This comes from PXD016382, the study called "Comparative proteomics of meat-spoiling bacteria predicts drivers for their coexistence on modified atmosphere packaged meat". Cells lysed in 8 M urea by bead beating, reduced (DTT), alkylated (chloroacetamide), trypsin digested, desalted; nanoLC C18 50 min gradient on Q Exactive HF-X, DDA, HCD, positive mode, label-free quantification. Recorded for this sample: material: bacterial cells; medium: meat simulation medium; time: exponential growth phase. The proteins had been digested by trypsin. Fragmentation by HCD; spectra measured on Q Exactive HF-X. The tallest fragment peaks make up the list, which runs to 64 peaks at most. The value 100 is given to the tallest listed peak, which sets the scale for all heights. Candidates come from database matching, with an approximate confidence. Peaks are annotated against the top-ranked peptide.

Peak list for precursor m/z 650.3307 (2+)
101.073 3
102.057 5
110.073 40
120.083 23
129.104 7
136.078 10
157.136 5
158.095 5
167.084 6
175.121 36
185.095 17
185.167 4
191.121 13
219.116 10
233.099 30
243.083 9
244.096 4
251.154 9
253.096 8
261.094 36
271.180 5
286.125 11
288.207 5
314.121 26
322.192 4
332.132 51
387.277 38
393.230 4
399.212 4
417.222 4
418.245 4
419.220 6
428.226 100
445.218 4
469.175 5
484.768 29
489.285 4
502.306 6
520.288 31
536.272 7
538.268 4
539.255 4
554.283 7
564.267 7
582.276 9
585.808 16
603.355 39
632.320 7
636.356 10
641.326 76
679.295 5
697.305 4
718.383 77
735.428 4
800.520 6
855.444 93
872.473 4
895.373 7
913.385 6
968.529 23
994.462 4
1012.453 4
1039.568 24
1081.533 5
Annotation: {"y1+ +R": 175.12, "y2+ +L": 288.21, "y3+ +V": 387.28, "y4+ +D": 502.31, "y5+ +T": 603.36, "y6+ +D": 718.38, "y7+ +H": 855.44, "y7++": 428.23, "y8+ +L": 968.53, "y8++": 484.77, "y9+ +A": 1039.57, "y9++": 520.29, "y10++ +M": 585.81, "b2+ +EM": 261.09, "b3+ +A": 332.13, "b4+ +L": 445.22, "b5+ +H": 582.28, "b6+ +D": 697.31, "b8+ +TD": 913.39, "b9+ +V": 1012.45, "y1-NH3+": 158.10, "y2-NH3+": 271.18, "y7-H2O++": 419.22, "b2-H2O+": 243.08, "b3-H2O+": 314.12, "b5-H2O+": 564.27, "b6-H2O+": 679.30, "b8-H2O+": 895.37, "a1+": 102.06, "a2+": 233.10, "a4+": 417.22, "a5+": 554.28, "p-H2O++": 641.33, "internal LH": 251.15, "internal HD": 253.10, "internal ALH": 322.19, "internal HDTD": 469.18, "immonium H": 110.07}
Peptide: EMALHDTDVLR (99%)
Mods: none
Calculated mass: 1298.6289 Da
Share of listed intensity explained: 83%
Bond coverage: 10 of 10
Order taken from the database: none